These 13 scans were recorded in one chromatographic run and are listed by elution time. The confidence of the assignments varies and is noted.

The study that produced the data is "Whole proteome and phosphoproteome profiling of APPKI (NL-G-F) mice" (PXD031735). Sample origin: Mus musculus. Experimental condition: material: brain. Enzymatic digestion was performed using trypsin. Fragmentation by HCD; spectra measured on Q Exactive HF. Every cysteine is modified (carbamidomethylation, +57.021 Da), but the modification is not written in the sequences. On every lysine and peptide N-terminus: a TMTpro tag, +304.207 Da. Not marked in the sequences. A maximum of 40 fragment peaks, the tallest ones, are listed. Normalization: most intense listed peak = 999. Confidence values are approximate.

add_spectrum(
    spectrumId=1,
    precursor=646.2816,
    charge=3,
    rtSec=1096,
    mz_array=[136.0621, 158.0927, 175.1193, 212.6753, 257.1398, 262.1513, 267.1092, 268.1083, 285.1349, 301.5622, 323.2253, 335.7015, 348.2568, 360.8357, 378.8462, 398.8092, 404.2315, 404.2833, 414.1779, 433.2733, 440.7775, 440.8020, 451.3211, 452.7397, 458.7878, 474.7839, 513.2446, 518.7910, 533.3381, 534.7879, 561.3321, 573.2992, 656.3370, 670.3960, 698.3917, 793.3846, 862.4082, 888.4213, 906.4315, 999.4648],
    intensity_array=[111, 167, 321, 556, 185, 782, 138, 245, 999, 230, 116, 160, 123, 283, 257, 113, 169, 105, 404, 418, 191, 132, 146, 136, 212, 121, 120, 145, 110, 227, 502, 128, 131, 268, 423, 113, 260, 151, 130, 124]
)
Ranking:
- QQHHS(ph)YTS(ph)LESR (moderate)
- QQHHS(ph)Y(ph)TSLESR (very low)
Annotated peaks for the leading candidate: y(1)-NH3 = 158.0927, y(1) = 175.1193, y(2) = 262.1513, b(1) = 433.2733, b(5)-H3PO4²⁺ = 452.7397, a(2) = 533.3381, b(2) = 561.3321, y(5)-H3PO4 = 573.2992, a(3) = 670.3960, b(3) = 698.3917

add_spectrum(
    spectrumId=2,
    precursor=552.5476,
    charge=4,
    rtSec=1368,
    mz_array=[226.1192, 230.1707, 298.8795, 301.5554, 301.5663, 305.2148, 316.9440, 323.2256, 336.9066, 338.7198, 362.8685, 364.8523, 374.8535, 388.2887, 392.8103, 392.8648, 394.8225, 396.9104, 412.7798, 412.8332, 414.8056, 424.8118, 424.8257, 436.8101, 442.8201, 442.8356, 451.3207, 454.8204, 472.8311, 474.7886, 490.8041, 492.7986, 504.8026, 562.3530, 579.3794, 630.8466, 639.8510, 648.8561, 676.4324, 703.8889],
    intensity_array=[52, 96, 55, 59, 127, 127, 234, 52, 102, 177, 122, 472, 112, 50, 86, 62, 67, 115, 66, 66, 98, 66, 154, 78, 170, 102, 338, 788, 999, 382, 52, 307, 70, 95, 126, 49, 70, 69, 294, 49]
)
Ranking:
- SKS(ph)DNSSHPQK (moderate)
- S(ph)KSDNSSHPQK (very low)
- SKSDNS(ph)SHPQK (very low)
Annotated peaks for the leading candidate: cleaved tag = 305.2148, y(3)²⁺ = 338.7198, b(2)²⁺ = 412.7798, y(1) = 451.3207, b(4)-H3PO4²⁺ = 504.8026, y(2)-NH3 = 562.3530, y(2) = 579.3794, b(7)-H3PO4²⁺ = 648.8561, y(3) = 676.4324

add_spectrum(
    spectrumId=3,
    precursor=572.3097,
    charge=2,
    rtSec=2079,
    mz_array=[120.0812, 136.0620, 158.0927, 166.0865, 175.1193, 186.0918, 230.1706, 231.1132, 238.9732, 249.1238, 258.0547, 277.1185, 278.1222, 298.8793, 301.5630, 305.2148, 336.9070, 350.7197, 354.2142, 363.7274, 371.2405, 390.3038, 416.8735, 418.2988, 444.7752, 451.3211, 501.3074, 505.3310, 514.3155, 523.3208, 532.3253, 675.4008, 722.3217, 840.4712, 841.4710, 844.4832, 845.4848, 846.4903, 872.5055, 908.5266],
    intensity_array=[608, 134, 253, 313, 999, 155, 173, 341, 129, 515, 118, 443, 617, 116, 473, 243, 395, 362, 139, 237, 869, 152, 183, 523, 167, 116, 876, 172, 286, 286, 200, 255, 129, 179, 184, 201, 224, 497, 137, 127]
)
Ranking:
- LSTS(ph)PVR (very low)
Annotated peaks: y(1)-NH3 = 158.0927, y(1) = 175.1193, cleaved tag = 305.2148, y(3)-NH3 = 354.2142, y(3) = 371.2405, a(1) = 390.3038, b(1) = 418.2988, b(2) = 505.3310, precursor-H3PO4²⁺ = 523.3208, b(4)-H3PO4 = 675.4008

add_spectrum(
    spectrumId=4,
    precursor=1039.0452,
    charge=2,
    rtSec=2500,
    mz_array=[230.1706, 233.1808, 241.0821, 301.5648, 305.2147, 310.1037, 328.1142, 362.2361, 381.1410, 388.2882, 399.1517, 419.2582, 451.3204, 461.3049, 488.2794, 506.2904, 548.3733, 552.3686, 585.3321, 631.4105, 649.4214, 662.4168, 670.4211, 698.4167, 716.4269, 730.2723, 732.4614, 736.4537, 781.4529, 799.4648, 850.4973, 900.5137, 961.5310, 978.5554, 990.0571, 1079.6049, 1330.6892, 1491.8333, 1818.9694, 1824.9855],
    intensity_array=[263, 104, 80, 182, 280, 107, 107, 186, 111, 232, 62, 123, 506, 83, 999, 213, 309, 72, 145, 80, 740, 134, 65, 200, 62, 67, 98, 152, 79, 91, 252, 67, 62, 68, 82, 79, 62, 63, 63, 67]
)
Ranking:
- GGS(ph)PLTTTQGGSPTK (moderate)
- GGSPLT(ph)TTQGGSPTK (very low)
- GGSPLTT(ph)TQGGSPTK (very low)
Annotated peaks for the leading candidate: cleaved tag = 305.2147, b(1) = 362.2361, b(2) = 419.2582, y(1) = 451.3204, b(3)-H3PO4 = 488.2794, y(2) = 552.3686, b(4)-H3PO4 = 585.3321, y(3)-H2O = 631.4105, y(3) = 649.4214, b(5)-H3PO4 = 698.4167, y(4) = 736.4537, b(6)-H3PO4 = 799.4648, y(6) = 850.4973, b(7)-H3PO4 = 900.5137, y(7)-NH3 = 961.5310, y(7) = 978.5554, precursor-H3PO4²⁺ = 990.0571, y(8) = 1079.6049, b(12)-H3PO4 = 1330.6892, y(12) = 1491.8333

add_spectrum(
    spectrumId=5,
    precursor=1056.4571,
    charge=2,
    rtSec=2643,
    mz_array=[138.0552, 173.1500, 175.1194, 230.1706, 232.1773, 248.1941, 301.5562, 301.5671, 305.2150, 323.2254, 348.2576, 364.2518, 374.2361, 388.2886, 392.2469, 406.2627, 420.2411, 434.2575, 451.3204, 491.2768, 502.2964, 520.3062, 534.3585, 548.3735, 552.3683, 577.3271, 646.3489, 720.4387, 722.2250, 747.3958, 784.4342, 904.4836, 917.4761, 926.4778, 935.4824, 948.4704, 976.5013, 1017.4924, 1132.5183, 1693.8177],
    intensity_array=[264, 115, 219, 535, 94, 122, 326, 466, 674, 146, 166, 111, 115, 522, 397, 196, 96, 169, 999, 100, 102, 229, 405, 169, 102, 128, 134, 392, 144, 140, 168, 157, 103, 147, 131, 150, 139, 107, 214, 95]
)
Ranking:
- SQGS(ph)TSNS(ph)DWM(ox)K (low)
- SQGST(ph)SNS(ph)DWM(ox)K (very low)
- SQGSTS(ph)NS(ph)DWM(ox)K (very low)
- SQGS(ph)TS(ph)NSDWM(ox)K (very low)
Annotated peaks for the leading candidate: cleaved tag = 305.2150, a(1) = 364.2518, b(1) = 392.2469, y(1) = 451.3204, b(2)-H2O = 502.2964, b(2) = 520.3062, y(2)-CH4SO = 534.3585, b(3) = 577.3271, b(4)-H3PO4 = 646.3489, y(3)-CH4SO = 720.4387, b(5)-H3PO4 = 747.3958, y(3) = 784.4342, b(7)-H3PO4 = 948.4704

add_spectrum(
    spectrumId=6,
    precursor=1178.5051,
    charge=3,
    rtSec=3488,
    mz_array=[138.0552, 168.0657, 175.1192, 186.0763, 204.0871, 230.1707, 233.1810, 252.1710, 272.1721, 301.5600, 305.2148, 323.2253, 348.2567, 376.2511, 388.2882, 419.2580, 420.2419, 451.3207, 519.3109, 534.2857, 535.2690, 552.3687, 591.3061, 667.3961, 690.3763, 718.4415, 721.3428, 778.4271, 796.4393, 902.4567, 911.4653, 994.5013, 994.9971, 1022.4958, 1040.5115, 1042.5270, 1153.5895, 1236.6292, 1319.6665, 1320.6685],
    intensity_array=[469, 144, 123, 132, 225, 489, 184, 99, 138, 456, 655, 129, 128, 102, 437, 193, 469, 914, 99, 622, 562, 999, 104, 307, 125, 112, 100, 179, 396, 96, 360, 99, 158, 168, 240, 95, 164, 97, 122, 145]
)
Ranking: unknown

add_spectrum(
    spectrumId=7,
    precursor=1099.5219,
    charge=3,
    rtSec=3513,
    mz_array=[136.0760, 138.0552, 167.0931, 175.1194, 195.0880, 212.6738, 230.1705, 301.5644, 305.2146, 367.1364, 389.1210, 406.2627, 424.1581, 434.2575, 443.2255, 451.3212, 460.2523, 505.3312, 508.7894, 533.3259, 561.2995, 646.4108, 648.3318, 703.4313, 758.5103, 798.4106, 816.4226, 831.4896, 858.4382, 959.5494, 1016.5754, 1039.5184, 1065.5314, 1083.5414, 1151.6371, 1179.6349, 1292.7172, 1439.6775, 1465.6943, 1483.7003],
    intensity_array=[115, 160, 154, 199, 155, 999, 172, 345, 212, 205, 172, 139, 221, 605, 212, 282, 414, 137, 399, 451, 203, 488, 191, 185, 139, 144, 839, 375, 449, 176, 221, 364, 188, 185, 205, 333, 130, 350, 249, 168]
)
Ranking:
- EVLGQQGYIGHGGDPSSEPT(ph)SPASTPSTR (low)
- EVLGQQGYIGHGGDPSSEPTS(ph)PASTPSTR (low)
- EVLGQQGYIGHGGDPSS(ph)EPTSPASTPSTR (very low)
Annotated peaks for the leading candidate: imm(Y) = 136.0760, int GH-CO = 167.0931, y(1) = 175.1194, int GH = 195.0880, cleaved tag = 305.2146, int HGGD = 367.1364, a(1) = 406.2627, b(1) = 434.2575, y(4)-NH3 = 443.2255, y(4) = 460.2523, a(2) = 505.3312, b(2) = 533.3259, y(5) = 561.2995, b(3) = 646.4108, y(6) = 648.3318, b(4) = 703.4313, y(8)-H2O = 798.4106, y(8) = 816.4226, b(5) = 831.4896, b(14)²⁺ = 858.4382, b(6) = 959.5494, b(7) = 1016.5754, y(11)-H3PO4 = 1083.5414, a(8) = 1151.6371, b(8) = 1179.6349, b(9) = 1292.7172, y(15)-H3PO4 = 1483.7003

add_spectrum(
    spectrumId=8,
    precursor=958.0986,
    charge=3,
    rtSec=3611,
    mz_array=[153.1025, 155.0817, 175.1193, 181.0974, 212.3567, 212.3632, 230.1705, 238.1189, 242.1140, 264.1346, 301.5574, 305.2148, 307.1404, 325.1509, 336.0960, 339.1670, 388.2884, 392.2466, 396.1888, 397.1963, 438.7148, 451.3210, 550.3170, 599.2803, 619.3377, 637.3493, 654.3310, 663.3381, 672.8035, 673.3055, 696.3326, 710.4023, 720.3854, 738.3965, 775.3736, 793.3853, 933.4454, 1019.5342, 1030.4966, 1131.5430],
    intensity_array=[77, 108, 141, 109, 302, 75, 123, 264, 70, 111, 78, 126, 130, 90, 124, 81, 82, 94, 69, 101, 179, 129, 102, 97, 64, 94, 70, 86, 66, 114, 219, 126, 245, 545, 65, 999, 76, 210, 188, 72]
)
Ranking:
- SGTSTPTT(ph)PGSTAITPGT(ph)PPSYSSR (low)
- SGTSTPT(ph)TPGSTAITPGT(ph)PPSYSSR (very low)
- SGTSTPTTPGS(ph)TAITPGT(ph)PPSYSSR (very low)
- SGTSTPTTPGST(ph)AITPGT(ph)PPSYSSR (very low)
Annotated peaks for the leading candidate: int PG = 155.0817, y(1) = 175.1193, int PGS = 242.1140, cleaved tag = 305.2148, int T(ph)PG = 336.0960, b(1) = 392.2466, y(7)²⁺ = 397.1963, y(8)-H3PO4²⁺ = 438.7148, b(3) = 550.3170, y(5) = 599.2803, b(4)-H2O = 619.3377, b(4) = 637.3493, y(6) = 696.3326, a(5) = 710.4023, b(5)-H2O = 720.3854, b(5) = 738.3965, y(7)-H2O = 775.3736, y(7) = 793.3853, y(9)-H3PO4 = 933.4454, b(8)-H3PO4 = 1019.5342, y(10)-H3PO4 = 1030.4966, y(11)-H3PO4 = 1131.5430

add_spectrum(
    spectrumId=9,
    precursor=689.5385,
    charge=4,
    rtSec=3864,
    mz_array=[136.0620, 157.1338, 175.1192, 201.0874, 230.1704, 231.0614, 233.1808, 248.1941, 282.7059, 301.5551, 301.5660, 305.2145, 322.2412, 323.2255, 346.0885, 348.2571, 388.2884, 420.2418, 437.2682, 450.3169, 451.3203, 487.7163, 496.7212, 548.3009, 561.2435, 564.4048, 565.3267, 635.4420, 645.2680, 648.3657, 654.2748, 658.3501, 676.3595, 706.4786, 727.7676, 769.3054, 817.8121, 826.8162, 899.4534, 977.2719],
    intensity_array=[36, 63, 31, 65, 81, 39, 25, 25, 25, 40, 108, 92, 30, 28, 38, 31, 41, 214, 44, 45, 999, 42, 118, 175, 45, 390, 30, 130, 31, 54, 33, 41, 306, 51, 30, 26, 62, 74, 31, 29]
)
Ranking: unidentified

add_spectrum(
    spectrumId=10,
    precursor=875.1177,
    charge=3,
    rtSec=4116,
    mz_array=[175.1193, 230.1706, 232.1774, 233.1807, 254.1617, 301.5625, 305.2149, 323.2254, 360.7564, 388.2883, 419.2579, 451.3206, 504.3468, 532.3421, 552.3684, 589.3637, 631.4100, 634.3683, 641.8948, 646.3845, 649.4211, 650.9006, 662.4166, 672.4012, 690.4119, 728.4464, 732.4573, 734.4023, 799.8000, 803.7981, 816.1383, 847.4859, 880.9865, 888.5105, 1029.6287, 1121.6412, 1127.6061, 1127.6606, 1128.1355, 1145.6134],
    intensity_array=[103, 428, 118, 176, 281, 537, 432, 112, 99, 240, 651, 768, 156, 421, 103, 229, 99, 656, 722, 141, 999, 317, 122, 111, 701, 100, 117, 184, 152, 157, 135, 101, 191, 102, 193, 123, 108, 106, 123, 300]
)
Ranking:
- NLGTPTSST(ph)PRPSIT(ph)PTK (moderate)
- NLGTPTS(ph)STPRPSIT(ph)PTK (very low)
- NLGTPTSS(ph)TPRPSIT(ph)PTK (very low)
Annotated peaks for the leading candidate: int PR = 254.1617, cleaved tag = 305.2149, b(1) = 419.2579, y(1) = 451.3206, a(2) = 504.3468, b(2) = 532.3421, y(2) = 552.3684, b(3) = 589.3637, y(3)-H2O = 631.4100, y(9)-H3PO4²⁺ = 641.8948, y(3) = 649.4211, a(4) = 662.4166, b(4)-H2O = 672.4012, b(4) = 690.4119, y(4)-H3PO4 = 732.4573, b(6) = 888.5105, y(7)-H3PO4 = 1029.6287, y(7) = 1127.6061, b(9)-H3PO4 = 1145.6134

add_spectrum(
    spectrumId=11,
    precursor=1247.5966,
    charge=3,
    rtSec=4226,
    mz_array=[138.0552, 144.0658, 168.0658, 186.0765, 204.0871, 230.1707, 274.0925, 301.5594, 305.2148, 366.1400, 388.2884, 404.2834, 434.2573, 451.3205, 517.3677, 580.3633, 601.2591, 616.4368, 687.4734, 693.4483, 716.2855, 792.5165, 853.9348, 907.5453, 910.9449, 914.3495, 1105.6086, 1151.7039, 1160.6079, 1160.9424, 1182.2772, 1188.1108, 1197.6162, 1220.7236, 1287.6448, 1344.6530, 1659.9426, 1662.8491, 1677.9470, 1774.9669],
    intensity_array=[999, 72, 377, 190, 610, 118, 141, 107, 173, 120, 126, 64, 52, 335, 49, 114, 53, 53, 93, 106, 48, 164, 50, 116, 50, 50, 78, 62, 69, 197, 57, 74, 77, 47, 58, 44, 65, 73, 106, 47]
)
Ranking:
- S(ph)ECQGQM(ox)ERQMAAIQGKNES(ph)LEK (very low)
- S(ph)ECQGQMERQM(ox)AAIQGKNES(ph)LEK (very low)
Annotated peaks for the leading candidate: cleaved tag = 305.2148, y(1) = 451.3205, y(2) = 580.3633, b(2) = 601.2591, y(3) = 693.4483

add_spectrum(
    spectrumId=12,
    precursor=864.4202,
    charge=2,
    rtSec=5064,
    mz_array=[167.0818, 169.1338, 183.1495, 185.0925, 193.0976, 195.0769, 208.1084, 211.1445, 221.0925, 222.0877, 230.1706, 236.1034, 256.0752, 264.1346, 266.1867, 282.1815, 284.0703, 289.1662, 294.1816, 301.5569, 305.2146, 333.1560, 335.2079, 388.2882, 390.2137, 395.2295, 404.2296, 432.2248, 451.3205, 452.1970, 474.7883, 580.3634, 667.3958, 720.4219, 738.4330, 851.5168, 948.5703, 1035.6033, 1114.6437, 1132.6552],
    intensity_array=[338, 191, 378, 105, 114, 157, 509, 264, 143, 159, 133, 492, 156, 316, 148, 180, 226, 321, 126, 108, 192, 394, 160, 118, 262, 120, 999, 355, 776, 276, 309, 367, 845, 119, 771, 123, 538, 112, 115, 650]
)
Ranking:
- AWNM(ox)S(ph)ASEK (moderate)
Annotated peaks: cleaved tag = 305.2146, y(5)-H3PO4²⁺ = 404.2296, y(1) = 451.3205, y(2) = 580.3634, y(3) = 667.3958, y(4)-H2O = 720.4219, y(4) = 738.4330

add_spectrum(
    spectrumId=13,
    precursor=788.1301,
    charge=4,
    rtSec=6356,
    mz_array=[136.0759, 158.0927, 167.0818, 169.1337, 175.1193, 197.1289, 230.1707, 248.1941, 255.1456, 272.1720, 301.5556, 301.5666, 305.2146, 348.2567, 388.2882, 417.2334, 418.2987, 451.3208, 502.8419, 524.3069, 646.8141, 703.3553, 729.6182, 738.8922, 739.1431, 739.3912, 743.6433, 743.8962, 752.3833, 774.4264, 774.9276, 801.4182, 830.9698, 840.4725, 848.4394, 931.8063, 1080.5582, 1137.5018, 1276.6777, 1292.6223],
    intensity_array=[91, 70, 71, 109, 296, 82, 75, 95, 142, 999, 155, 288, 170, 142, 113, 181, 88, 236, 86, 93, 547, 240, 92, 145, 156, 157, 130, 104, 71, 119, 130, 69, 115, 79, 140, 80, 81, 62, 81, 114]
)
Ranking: no reliable match